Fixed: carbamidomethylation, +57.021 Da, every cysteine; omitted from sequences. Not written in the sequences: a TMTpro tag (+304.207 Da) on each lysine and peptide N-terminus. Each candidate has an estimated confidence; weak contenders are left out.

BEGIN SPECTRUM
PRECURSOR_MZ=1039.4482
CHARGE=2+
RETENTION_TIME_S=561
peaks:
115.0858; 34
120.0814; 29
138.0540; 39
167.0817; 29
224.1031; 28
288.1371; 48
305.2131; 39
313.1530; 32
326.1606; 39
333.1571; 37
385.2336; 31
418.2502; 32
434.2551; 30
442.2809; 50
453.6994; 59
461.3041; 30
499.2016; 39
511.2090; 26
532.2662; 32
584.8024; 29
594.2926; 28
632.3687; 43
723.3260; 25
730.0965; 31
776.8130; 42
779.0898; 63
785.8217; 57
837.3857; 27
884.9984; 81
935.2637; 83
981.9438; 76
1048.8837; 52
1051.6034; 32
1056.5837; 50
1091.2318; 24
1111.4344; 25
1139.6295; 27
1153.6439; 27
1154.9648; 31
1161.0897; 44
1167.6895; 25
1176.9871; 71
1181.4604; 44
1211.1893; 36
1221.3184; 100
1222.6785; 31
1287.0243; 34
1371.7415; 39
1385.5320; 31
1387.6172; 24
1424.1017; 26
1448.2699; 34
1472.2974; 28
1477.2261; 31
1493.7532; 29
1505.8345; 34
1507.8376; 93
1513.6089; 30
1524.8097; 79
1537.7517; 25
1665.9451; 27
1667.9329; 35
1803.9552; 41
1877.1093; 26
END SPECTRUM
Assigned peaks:
| m/z | ion |
|---|---|
| 434.2551 | b1 |
| 594.2926 | b2 |
| 723.3260 | b3 |
| 837.3857 | b4 |
| 1385.5320 | b8 |
| 1513.6089 | b9 |
| 120.0814 | imm. F |
| 305.2131 | cleaved tag |
Peptide candidates:
1) ECENCDCLQGFQLT	70%
Precursor neutral mass: 2076.882 Da

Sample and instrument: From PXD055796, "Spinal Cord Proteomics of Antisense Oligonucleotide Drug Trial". This one is from Homo sapiens. The sample: run type: fraction series; material: spinal cord tissue; extract: high-pH reversed-phase peptide fraction; fraction: 43. Digested with trypsin. Run on Orbitrap Astral, fragmented with HCD.